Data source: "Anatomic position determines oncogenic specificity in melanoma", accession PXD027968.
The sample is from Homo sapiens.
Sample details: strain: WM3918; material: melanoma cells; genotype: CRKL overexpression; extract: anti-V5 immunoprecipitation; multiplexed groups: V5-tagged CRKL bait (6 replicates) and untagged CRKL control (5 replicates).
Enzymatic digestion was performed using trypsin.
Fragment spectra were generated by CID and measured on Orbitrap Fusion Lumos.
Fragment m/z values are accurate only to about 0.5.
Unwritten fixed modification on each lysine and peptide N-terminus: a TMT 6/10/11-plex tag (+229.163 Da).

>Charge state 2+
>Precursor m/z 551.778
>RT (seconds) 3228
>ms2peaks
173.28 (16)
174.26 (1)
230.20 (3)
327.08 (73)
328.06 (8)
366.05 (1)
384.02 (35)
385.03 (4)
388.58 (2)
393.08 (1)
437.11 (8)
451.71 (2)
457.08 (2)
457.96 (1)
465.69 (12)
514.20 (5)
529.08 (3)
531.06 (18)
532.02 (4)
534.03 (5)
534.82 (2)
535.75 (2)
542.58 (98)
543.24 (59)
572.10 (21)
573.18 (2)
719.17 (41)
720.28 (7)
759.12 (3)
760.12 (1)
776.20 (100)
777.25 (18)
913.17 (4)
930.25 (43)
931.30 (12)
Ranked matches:
#1 GGGGNFGPGPG, probability 0.99
Mods: only the fixed ones
Chemical formula: C45[13C]4H72N13[15N]O15
Calculated monoisotopic mass: 1101.5406 Da
Bond coverage: 4 of 10
Protein match: Heterogeneous nuclear ribonucleoproteins A2/B1 (HNRNPA2B1, P22626)
Position in protein: 214-224
Organism: Homo sapiens
Neutral mass: 1101.541 Da
Residues whose order the peaks leave open: G1-N5, P8-G9, P10-G11
Fragment ions: 327.08 -> y4 | 384.02 -> y5 | 531.06 -> y6 | 572.10 -> b5 | 719.17 -> b6 | 776.20 -> b7 | 930.25 -> b9 | 913.17 -> b9-NH3 | 542.58 -> p-H2O 2+ | 385.03 -> y5 iso1 | 532.02 -> y6 iso1 | 573.18 -> b5 iso1 | 720.28 -> b6 iso1 | 777.25 -> b7 iso1 | 931.30 -> b9 iso1